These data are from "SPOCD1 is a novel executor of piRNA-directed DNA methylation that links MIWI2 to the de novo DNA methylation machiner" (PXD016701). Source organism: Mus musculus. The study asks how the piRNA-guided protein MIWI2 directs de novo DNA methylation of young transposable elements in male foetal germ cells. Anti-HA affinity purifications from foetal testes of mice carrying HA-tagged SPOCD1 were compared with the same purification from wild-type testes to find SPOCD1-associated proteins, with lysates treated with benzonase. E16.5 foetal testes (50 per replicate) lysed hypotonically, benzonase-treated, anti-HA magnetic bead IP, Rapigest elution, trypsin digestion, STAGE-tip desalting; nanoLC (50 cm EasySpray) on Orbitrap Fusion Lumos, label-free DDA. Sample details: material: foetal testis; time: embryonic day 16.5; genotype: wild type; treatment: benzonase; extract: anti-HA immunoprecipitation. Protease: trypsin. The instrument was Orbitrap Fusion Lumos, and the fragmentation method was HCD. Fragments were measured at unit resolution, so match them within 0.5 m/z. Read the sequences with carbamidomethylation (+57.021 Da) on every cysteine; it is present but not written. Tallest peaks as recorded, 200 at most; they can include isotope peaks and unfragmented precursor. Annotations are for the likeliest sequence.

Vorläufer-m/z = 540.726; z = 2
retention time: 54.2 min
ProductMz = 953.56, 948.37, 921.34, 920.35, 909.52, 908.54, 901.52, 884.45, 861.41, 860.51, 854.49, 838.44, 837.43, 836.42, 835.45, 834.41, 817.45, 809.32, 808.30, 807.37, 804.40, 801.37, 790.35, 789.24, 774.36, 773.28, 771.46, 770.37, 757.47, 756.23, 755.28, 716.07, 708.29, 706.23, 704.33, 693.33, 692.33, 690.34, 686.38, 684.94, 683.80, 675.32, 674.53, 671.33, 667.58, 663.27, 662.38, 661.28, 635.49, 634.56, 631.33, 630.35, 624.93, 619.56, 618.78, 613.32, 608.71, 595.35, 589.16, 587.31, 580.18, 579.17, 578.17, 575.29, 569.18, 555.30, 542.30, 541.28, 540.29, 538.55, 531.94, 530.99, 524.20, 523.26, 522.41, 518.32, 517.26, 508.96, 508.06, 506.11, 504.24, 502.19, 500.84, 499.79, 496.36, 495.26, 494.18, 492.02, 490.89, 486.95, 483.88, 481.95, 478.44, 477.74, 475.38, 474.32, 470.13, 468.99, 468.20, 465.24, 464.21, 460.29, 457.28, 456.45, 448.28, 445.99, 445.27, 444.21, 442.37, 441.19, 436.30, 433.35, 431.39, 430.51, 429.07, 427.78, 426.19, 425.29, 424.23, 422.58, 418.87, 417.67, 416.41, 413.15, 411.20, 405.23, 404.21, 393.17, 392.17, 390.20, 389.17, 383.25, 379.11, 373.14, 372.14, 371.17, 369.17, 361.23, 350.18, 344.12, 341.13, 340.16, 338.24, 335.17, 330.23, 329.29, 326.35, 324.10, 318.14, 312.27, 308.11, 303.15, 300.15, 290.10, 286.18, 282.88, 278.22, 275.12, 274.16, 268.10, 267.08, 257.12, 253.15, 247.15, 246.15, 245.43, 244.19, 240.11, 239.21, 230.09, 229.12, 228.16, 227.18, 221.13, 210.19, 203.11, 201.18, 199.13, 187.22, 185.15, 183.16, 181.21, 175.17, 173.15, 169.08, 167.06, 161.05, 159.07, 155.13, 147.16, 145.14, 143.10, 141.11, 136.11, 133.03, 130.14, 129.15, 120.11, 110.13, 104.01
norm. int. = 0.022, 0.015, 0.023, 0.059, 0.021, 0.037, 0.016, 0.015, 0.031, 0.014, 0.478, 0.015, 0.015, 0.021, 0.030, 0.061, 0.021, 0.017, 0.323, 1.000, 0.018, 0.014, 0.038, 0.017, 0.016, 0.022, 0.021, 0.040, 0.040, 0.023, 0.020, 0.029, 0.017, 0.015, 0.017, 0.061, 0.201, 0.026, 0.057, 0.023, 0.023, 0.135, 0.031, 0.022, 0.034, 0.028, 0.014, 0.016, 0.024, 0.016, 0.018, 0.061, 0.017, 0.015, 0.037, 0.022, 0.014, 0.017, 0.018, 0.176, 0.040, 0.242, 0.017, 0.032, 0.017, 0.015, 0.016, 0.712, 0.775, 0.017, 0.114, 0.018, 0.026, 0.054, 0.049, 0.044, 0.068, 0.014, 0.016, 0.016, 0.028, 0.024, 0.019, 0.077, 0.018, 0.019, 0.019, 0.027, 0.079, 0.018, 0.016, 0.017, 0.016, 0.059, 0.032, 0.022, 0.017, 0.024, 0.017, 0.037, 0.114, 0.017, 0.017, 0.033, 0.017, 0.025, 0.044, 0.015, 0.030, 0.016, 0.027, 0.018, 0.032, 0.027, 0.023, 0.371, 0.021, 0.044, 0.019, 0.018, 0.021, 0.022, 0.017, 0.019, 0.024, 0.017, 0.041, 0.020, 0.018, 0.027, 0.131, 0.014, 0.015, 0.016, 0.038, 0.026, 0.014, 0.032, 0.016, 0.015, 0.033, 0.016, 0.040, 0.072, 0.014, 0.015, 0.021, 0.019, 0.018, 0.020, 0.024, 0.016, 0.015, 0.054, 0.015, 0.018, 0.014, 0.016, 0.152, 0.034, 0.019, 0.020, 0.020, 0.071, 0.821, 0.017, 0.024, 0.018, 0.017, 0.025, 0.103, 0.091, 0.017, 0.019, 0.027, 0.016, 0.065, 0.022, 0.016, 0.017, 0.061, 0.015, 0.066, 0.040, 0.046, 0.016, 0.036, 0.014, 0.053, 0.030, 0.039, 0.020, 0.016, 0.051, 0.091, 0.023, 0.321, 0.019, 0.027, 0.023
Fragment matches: 175.17 (y1); 335.17 (y2); 464.21 (y3); 579.17 (y4); 692.33 (y5); 807.37 (y6); 274.16 (b2); 389.17 (b3); 502.19 (b4); 675.32 (y5-NH3); 790.35 (y6-NH3); 371.17 (b3-H2O); 133.03 (a1); 246.15 (a2); 361.23 (a3); 531.94 (precursor-H2O^2); 390.20 (b3 iso1); 465.24 (y3 iso1); 580.18 (y4 iso1); 693.33 (y5 iso1); 808.30 (y6 iso1)
Sequence: CIDIDECR
How sure: 0.50
Also possible: CLDIDECR (0.50)
These differ only by I and L, which have the same mass.